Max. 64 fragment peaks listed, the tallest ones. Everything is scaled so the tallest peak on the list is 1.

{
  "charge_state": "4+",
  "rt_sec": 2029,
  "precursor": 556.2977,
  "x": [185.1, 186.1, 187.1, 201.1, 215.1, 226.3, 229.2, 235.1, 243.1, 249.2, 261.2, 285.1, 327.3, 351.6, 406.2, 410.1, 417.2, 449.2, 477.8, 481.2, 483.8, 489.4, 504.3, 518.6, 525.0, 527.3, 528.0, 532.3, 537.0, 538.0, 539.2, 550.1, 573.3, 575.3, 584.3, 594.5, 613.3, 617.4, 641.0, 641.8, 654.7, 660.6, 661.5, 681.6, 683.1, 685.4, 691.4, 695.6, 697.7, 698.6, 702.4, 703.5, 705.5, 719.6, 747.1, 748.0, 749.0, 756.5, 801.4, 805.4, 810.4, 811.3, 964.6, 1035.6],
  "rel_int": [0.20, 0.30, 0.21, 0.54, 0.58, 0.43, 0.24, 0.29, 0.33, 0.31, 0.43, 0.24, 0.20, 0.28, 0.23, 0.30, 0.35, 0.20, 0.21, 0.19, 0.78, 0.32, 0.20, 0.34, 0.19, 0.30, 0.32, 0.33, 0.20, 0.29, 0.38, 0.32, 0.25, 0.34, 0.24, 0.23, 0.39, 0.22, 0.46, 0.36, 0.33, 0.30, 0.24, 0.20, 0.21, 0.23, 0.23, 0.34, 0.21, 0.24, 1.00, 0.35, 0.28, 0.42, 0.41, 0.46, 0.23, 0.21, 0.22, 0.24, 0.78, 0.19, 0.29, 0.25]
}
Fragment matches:
261.2 → y2 +NK
702.4 → y6
801.4 → y7 +V
964.6 → y8 +Y
1035.6 → y9 +A
518.6 → y9^2
575.3 → y10^2 +L
756.5 → y13^2 +VTY
805.4 → y14^2 +P
243.1 → b2 +LE
810.4 → b7
538.0 → b9^2 +TY
594.5 → b10^2 +L
685.4 → y6-NH3
215.1 → a2
703.5 → y6 iso1
811.3 → b7 iso1
Top hit: LENEKPVTYLAYVPKTDNK (99%)
PTMs: none; Explained intensity: 31%; Bonds covered: 10 of 18; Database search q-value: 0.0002; From protein: Propeptide PepSY amd peptidase M4 (Ccel_1339, B8I195); Taxon: Ruminiclostridium cellulolyticum; Observed mass: 2221.162 Da

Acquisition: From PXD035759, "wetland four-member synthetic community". Digestion enzyme: trypsin. Note that the data were acquired on LTQ Orbitrap Elite with HCD fragmentation. Low-resolution MS/MS; allow 0.5 m/z on fragment masses.